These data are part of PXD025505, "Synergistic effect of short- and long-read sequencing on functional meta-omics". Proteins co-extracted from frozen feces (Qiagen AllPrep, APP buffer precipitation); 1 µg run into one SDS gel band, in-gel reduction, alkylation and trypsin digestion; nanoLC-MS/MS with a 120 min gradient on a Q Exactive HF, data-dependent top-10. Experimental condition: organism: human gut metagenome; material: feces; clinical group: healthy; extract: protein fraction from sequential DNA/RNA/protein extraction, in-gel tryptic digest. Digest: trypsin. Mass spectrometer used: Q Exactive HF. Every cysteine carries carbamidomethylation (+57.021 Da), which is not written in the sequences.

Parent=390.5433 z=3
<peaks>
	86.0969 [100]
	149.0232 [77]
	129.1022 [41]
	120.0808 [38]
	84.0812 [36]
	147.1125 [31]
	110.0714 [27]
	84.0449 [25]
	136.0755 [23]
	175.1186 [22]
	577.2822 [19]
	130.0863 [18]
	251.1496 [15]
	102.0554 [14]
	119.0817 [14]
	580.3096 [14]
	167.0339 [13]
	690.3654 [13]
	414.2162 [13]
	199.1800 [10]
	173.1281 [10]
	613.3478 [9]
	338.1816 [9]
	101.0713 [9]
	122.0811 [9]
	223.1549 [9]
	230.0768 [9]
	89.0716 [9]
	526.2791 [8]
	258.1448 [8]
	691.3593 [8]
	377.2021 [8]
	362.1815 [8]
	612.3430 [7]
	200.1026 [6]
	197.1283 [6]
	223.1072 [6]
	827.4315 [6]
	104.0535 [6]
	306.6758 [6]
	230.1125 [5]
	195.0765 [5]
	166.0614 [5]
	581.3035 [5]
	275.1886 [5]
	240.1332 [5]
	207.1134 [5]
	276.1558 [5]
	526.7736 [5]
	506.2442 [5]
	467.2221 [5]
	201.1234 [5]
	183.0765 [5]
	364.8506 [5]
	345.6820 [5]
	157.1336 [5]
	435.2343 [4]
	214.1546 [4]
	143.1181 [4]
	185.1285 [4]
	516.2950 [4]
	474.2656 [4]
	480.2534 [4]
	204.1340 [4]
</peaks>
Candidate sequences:
  TQLHIAETEK	99%
Modifications: none
Formula: C50H84N14O18
Calculated mass: 1168.6088 Da
Share of listed intensity explained: 48%
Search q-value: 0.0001
Precursor neutral mass: 1168.608 Da
Residues whose order the peaks leave open: T1-Q2
Annotation:
86.0969: immonium L/I
129.1022: y1-H2O
84.0812: immonium K-NH3
147.1125: y1
110.0714: immonium H
84.0449: immonium E-H2O
577.2822: y5
130.0863: y1-NH3
102.0554: immonium E
690.3654: y6
414.2162: y7++
101.0713: immonium Q
526.2791: y9-NH3++
258.1448: y2-H2O
377.2021: y3
827.4315: y7
230.1125: b2
276.1558: y2
506.2442: y4
480.2534: b4